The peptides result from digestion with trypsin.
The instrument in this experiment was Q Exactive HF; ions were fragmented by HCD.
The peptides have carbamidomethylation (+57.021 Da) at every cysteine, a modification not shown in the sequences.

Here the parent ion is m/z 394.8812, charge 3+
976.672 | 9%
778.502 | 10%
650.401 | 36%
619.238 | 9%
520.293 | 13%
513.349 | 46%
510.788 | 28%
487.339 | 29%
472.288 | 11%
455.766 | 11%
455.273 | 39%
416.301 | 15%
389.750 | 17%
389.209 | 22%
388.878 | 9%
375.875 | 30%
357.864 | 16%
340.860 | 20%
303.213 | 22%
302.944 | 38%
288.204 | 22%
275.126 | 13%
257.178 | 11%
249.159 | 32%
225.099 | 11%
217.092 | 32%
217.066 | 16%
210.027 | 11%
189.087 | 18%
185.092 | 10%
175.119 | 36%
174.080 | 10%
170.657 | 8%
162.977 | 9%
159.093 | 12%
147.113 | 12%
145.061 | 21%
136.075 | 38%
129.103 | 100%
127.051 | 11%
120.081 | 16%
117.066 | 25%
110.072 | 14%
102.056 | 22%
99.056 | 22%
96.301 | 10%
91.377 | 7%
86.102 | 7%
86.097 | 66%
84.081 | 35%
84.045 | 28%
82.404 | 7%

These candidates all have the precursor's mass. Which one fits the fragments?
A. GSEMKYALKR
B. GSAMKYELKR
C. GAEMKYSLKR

A fits best. Matched fragment ions of the b and y series: 9 for A, 4 for B and 3 for C.

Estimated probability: 99%
Annotation: 86.097: imm(L/I), 455.273: y7++, 136.075: imm(Y), 650.401: y5+, 175.119: y1+, 84.081: imm(K-NH3), 375.875: y9+++, 487.339: y4+, 84.045: imm(E-H2O), 510.788: y8-H2O++, 117.066: a2+, 389.209: parent-NH3+++, 303.213: y2+, 102.056: imm(E), 145.061: b2+, 389.750: y6++, 416.301: y3+, 127.051: b2-H2O+, 778.502: y6+, 388.878: parent-H2O+++